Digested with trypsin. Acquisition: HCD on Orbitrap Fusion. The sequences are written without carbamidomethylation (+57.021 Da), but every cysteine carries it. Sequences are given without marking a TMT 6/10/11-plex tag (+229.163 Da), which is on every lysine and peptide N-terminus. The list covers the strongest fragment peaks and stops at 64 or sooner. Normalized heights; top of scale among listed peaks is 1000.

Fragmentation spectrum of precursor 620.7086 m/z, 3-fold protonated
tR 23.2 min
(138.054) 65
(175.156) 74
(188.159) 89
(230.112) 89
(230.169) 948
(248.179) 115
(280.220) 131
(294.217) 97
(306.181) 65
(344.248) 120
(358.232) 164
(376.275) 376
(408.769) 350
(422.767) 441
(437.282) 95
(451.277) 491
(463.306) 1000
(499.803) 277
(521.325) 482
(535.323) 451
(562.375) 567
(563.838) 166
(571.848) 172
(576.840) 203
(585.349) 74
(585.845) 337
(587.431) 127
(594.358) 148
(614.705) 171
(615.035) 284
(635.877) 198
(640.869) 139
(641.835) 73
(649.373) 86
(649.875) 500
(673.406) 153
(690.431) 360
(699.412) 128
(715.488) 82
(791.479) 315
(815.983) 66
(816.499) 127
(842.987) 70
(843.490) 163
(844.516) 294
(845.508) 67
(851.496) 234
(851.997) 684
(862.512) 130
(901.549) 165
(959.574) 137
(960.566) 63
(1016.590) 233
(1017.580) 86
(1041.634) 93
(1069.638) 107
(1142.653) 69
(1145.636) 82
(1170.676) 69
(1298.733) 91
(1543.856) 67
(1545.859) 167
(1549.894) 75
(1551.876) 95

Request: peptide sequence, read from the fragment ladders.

The neutral mass is 1859.104 Da for the 3+ precursor at m/z 620.7086.

y series, reading in from the C-terminus, initial value water plus a proton (19.018):
y1 376.275: +357.257 = K(+229.16)
y2 463.306: +87.031 = S
y3 562.375: +99.069 = V
y4 690.431: +128.056 = Q
y5 791.479: +101.048 = T
y6 862.512: +71.033 = A
y7 959.574: +97.062 = P
y8 1016.590: +57.016 = G
y9 1145.636: +129.046 = E
Step from the last y ion to MH+: 714.48 = a gap that could be K(+229.16) + Q, after taking off the terminal +229.16

b ladder, read from the N-terminal end, beginning with a proton (1.007):
b1 587.431: +586.424 = K(+229.16) with the terminal +229.16
b2 715.488: +128.057 = Q
b 901.549: +186.061 = a gap that could be W, or A + D, or E + G
b 1069.638: +168.089 = a gap that could be A + P
b 1170.676: +101.038 = T
b 1298.733: +128.057 = Q
The whole peptide (MH+ - H2O) lies 543.37 above the last b ion, matching a gap, not read here

The matched sequence, KQEGPATQVSK, has a theoretical mass of 1859.108 Da.

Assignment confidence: 0.99
Fragment ions:
376.275 y(1)
463.306 y(2)
562.375 y(3)
690.431 y(4)
791.479 y(5)
862.512 y(6)
959.574 y(7)
1016.590 y(8)
1145.636 y(9)
587.431 b(1)
294.217 b(1)^2+
715.488 b(2)
422.767 b(3)^2+
901.549 b(4)
451.277 b(4)^2+
499.803 b(5)^2+
1069.638 b(6)
535.323 b(6)^2+
1170.676 b(7)
585.845 b(7)^2+
1298.733 b(8)
649.875 b(8)^2+
699.412 b(9)^2+
673.406 y(4)-17
576.840 b(7)-18^2+
640.869 b(8)-18^2+
614.705 precursor-18^3+
615.035 precursor-17^3+
230.112 int. TQ
230.169 whole tag